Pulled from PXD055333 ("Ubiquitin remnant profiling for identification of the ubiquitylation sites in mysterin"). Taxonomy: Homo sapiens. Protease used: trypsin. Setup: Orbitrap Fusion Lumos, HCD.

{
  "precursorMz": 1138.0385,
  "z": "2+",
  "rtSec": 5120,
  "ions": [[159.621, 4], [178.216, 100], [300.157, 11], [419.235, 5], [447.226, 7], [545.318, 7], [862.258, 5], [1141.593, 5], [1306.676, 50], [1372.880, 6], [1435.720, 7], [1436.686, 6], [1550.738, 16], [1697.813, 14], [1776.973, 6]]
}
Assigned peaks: b3 at 300.157, b4 at 447.226, y3 at 545.318, y10 at 1306.676, y11 at 1435.720, y12 at 1550.738, y13 at 1697.813
Proposed peptide: ADIFMFDEPSSYLDVK(+114.04)QR
Confidence: fairly confident, 90%
Modified residues: a diglycine remnant of ubiquitin on K16
Intensity explained: 45%
Cleavages seen: 7 of 17
Source protein: ATP-binding cassette sub-family E member 1 (ABCE1, P61221)
Residues: 235-252
Organism: Homo sapiens